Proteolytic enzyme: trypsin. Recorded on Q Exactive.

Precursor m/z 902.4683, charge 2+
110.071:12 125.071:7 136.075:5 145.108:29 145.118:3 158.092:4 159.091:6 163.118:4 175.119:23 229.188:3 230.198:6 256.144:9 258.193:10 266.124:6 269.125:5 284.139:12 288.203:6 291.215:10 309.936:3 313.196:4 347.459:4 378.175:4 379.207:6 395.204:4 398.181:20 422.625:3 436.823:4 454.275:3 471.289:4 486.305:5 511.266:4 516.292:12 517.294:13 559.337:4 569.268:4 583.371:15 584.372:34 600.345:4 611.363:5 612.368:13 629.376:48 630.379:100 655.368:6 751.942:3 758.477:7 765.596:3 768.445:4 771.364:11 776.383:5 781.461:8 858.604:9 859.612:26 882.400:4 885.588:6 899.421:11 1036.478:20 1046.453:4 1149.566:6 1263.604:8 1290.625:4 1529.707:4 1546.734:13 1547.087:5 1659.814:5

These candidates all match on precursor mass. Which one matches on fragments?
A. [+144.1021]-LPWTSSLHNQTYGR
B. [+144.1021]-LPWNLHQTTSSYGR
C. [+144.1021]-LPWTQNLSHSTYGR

Answer B: [+144.1021]-LPWNLHQTTSSYGR. Looking at matched b and y ions, we get 5 for A, 13 for B and 5 for C.

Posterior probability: 0.99
Peak annotations: 110.071: immonium H, 136.075: immonium Y, 145.108: whole tag, 158.092: y1-NH3, 159.091: immonium W, 175.119: y1, 230.198: a1, 258.193: b1, 378.175: y3-NH3, 379.207: int(LHQ), 395.204: y3, 398.181: int(PWN), 511.266: int(PWNL), 517.294: b7++, 569.268: y5, 655.368: b4, 768.445: b5, 771.364: y7, 776.383: int(PWNLHQ), 882.400: y8-NH3, 899.421: y8, 1036.478: y9, 1149.566: y10, 1263.604: y11, 1529.707: y13-NH3, 1546.734: y13